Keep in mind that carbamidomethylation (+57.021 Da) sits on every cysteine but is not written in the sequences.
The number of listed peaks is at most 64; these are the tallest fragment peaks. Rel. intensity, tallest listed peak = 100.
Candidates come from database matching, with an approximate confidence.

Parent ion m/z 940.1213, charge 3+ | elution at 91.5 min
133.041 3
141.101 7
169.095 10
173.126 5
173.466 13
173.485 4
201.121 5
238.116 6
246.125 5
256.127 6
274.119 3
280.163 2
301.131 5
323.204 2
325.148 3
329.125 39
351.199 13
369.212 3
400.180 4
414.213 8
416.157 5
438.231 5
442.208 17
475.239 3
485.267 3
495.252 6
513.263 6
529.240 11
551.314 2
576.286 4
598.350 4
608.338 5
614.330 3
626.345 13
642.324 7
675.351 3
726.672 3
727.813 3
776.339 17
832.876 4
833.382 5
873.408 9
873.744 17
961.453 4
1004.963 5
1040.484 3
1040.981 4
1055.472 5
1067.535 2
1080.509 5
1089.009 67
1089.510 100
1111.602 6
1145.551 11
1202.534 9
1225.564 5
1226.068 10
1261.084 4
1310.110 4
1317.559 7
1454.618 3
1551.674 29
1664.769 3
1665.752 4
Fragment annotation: y4 475.239, y5 +T 576.286, y6 +V 675.351, y9 +GCY 1055.472, y10 +F 1202.534, y11 +D 1317.559, y12 +H 1454.618, y12^2 727.813, y13 +P 1551.674, y13^2 776.339, y14 +L 1664.769, y14^2 832.876, y17^2 +GSI 961.453, y18^2 +S 1004.963, y19^2 +A 1040.484, y20^2 +P 1089.009, y21^2 +L 1145.551, y22^2 +C 1225.564, y23^2 +A 1261.084, y24^3 +P 873.408, b2 +IS 201.121, b4 +PA 369.212, b5 +C 529.240, b6 +L 642.324, b3-H2O 280.163, b4-H2O 351.199, a2 173.126, a6 614.330, int. PA-CO 141.101, int. PA 169.095, int. SPA-H2O 238.116, int. CL-CO 246.125, int. SPA 256.127, int. CL 274.119, int. GWG 301.131, int. PAC 329.125, int. PASGS 400.180, int. SPAC 416.157, int. PACL 442.208, int. PASGSI 513.263, C(cam) immonium 133.041, y14^2 isotope 833.382, y24^3 isotope 873.744, y19^2 isotope 1040.981, y20^2 isotope 1089.510, y22^2 isotope 1226.068
Likeliest peptide: ISPACLPASGSILPHDFGCYVTGWGR
Match probability: 0.99
Modified residues: only the fixed ones | Theoretical neutral mass: 2817.3367 Da | Precursor mass error: +1.9 ppm | Species: Labeo rohita | Order not fixed by the main ion series: I1-S2, G10-I12, G18-Y20, G23-R26

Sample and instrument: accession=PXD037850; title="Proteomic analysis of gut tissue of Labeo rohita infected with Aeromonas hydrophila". The sample material stems from Labeo rohita. The sample: material: intestine tissue; treatment: vehicle (PBS injection); time: 48 hours post infection. Protease for the digest: trypsin. MS/MS on Orbitrap Fusion, fragmentation by HCD.